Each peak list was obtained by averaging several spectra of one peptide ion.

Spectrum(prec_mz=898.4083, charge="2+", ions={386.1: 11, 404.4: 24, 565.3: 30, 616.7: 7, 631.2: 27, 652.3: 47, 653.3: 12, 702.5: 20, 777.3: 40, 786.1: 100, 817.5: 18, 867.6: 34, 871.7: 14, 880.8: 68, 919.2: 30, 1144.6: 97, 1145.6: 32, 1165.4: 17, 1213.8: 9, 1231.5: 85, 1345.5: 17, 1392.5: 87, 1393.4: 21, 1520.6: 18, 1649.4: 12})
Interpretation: Q[Gln->pyro-Glu]NPQNSPETDANLQEK - secure
Modifications: cyclisation to pyroglutamate on Q1; Calculated monoisotopic mass: 1794.8020 Da; Share of listed intensity explained: 78%; Residues whose order the peaks leave open: Q1-N2, P3-Q4, P7-T9, N12-L13
Peak identities: y3 (404.4); y5 (631.2); y6 (702.5); y7 (817.5); y10 (1144.6); y11 (1231.5); y11^2 (616.7); y12 (1345.5); y14^2 (786.1); b5 (565.3); b6 (652.3); b11 (1165.4); b13 (1392.5); b14 (1520.6); b15 (1649.4); y3-H2O (386.1); b6+i (653.3); y10+i (1145.6); b13+i (1393.4)

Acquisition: Species: Schizosaccharomyces pombe. Spectra were acquired by CID fragmentation. MS2 resolution: low (0.5 m/z tolerance).